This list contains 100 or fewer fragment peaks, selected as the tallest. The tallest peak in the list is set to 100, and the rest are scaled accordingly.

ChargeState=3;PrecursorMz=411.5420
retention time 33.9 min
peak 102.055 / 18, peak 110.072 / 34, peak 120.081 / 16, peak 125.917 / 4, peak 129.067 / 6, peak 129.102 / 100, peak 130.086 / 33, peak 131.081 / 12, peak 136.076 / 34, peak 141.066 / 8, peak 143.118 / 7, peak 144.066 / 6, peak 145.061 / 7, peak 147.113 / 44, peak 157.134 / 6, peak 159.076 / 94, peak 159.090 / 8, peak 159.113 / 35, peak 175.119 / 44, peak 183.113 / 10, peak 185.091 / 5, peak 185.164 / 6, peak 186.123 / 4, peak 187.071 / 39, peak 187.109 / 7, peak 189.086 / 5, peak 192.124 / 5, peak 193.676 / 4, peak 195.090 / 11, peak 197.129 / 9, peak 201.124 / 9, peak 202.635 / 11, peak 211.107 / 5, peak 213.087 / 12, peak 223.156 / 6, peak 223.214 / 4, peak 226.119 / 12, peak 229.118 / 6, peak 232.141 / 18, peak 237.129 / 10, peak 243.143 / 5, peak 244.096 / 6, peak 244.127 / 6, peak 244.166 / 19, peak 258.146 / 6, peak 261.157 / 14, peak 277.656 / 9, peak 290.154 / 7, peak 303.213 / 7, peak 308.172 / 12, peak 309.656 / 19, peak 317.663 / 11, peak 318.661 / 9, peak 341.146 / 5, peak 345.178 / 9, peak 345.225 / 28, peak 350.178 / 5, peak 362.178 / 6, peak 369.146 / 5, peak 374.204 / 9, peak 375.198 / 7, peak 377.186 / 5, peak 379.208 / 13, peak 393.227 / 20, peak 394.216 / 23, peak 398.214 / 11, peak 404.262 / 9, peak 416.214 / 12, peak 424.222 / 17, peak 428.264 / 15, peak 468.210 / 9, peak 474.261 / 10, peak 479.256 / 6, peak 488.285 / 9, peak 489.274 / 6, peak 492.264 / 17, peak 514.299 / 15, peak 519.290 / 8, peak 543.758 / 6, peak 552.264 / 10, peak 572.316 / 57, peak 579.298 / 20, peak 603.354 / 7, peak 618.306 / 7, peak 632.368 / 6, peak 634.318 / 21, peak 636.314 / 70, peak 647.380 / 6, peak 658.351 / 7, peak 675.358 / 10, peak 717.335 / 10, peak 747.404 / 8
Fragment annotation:
175.119,y1+
303.213,y2+
404.262,y3+
202.635,y3++
519.290,y4+
634.318,y5+
317.663,y5++
747.404,y6+
374.204,y6++
479.256,y8-H2O++
468.210,b4-H2O+
102.055,Imm-E
Top candidate: QEEVLDDTKR (90%)
Mods: none | Elemental formula: C50H85N15O21 | Precursor mass error: -0.2 ppm | Explained intensity: 12% | Bond coverage: 6 of 9 | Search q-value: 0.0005 | Precursor neutral mass: 1231.604 Da
Apparently also in the isolation window: DAGSM(ox)LGR, 2+, precursor 411.69. Ions: b2+ 187.071, y2+ 232.141, y3+ 345.225, y4+ 492.264, y5+ 579.298, y6+ 636.314

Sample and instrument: enzyme=trypsin. The spectra were recorded with HCD fragmentation.